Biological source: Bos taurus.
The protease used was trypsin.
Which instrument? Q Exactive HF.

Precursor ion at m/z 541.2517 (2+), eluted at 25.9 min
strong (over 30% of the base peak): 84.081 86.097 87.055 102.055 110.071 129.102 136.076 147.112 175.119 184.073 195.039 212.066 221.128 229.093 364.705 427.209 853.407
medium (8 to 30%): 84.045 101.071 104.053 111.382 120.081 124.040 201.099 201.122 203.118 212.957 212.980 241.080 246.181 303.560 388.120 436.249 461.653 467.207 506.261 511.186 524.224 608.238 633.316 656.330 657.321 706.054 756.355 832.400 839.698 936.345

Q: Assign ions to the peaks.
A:
y1	147.112
y2	246.181
y4	506.261
y6	756.355
y7	853.407
y7^2+	427.209
b2	229.093
y1-18	129.102
b2-17	212.066
a1	87.055
a2	201.099
SYME internal	511.186
PSYME internal	608.238
E-18 immonium	84.045
K-17 immonium	84.081
E immonium	102.055
M immonium	104.053
Y immonium	136.076

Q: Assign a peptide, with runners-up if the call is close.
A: NNPSYMEVK
Chance of being right: 0.99

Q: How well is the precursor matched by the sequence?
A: Taking 541.2528 as the calculated m/z, the error equals -2.0 ppm.